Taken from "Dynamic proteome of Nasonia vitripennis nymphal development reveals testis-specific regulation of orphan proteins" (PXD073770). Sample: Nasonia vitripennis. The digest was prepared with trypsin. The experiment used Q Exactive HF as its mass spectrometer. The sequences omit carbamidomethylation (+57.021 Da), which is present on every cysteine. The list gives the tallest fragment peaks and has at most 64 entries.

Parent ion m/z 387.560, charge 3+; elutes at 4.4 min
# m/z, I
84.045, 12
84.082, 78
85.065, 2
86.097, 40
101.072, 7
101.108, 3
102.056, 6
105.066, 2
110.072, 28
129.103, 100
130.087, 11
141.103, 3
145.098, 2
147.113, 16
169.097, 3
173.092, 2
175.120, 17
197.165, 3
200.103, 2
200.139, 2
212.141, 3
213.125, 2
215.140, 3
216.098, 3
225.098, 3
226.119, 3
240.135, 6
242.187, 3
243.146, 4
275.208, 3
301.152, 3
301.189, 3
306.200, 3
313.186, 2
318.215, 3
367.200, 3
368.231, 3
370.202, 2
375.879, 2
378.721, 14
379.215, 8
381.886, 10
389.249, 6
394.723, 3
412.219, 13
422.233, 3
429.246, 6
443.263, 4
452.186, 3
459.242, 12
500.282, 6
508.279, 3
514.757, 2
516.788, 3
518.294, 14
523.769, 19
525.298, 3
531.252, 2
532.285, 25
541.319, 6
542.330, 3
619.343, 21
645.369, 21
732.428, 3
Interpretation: KTAQLTENKK [0.99]
Modified residues: none
Explained intensity: 62%
Backbone bonds with an ion: 8 of 9
Organism: Nasonia vitripennis
Matched peaks: y1-H2O = 129.103 | Imm-K-NH3 = 84.082 | Imm-L/I = 86.097 | y5 = 619.343 | y1 = 147.113 | y4 = 518.294 | b4-NH3 = 412.219 | Imm-E-H2O = 84.045 | y1-NH3 = 130.087 | parent-NH3(3+) = 381.886 | Imm-Q = 101.072 | b4 = 429.246 | Imm-E = 102.056 | y4-H2O = 500.282 | y3 = 389.249 | y6 = 732.428 | b5 = 542.330 | y9(2+) = 516.788 | y9-NH3(2+) = 508.279 | y7-NH3(2+) = 422.233 | internal TAQ = 301.152 | y2 = 275.208 | a1 = 101.108 | b3 = 301.189 | b2-H2O = 212.141 | b2-NH3 = 213.125 | b6-H2O(2+) = 313.186